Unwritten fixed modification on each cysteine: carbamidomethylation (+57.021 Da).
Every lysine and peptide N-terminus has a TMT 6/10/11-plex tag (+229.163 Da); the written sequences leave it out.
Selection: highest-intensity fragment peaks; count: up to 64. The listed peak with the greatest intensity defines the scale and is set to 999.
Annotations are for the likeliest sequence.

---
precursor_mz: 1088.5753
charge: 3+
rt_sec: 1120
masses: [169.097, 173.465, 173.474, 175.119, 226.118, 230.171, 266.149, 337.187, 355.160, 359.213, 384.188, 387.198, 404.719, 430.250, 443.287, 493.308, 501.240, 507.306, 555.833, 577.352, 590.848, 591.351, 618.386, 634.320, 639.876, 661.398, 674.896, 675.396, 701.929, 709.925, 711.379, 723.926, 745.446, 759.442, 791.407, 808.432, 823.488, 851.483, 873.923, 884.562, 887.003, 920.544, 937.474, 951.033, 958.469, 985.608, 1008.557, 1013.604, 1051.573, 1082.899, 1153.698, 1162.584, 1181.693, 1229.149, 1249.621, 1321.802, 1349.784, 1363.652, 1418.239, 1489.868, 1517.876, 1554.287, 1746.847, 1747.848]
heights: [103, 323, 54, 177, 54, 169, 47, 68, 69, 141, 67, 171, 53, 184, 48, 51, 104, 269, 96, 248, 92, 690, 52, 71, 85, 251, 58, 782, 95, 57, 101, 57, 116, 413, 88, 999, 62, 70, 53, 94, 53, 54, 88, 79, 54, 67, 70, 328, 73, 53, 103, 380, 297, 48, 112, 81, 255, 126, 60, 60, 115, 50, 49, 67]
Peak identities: y1 (175.12), y3 (387.20), y4 (501.24), y6 (711.38), y7 (808.43), y7(2+) (404.72), y8 (937.47), y10 (1162.58), y11 (1249.62), y12 (1363.65), y16 (1746.85), y16(2+) (873.92), b1 (359.21), b2 (430.25), b4 (884.56), b5 (1013.60), b5(2+) (507.31), b6(2+) (555.83), b7 (1181.69), b7(2+) (591.35), b8(2+) (639.88), b9 (1349.78), b9(2+) (675.40), b10(2+) (723.93), b11 (1517.88), b11(2+) (759.44), b13(2+) (851.48), b14(2+) (887.00), b15(2+) (951.03), b17(2+) (1051.57), y7-17 (791.41), a5 (985.61), a7 (1153.70), precursor-17(3+) (1082.90), AP internal (169.10), PQ internal (226.12), PAP internal (266.15), PAPA internal (337.19), PQE internal (355.16), PSAQ internal (384.19), PPINPD internal (634.32), intact tag (230.17), y16 iso1 (1747.85)
Candidate: EAPKEPAPAPAPSAQNSPQEPPINPDR
ID confidence: very strong
Modified residues: only the fixed ones | Molecular formula: C137[13C]8H229N37[15N]2O46 | Monoisotopic mass: 3262.6988 Da | Intensity explained: 79% | Bond coverage: 21 of 26 | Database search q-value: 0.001 | Protein: THO complex subunit 2 (CTHT_0037990, G0S891) | Residues: 1838-1864

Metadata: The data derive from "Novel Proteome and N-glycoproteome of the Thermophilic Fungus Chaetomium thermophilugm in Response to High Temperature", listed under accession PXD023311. The biological material was derived from Thermochaetoides thermophila. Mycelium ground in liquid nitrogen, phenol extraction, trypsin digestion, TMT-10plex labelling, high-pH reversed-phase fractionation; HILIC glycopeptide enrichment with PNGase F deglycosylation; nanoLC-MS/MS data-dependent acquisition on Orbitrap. The sample: strain: CGMCC 3.17990; material: mycelium; medium: CCM medium; time: 3 days growth; temperature: 30, 50 and 55 °C mixed in one TMT set; fraction: 3. The digest was prepared with trypsin. Fragmentation: HCD; instrument: Q Exactive Plus.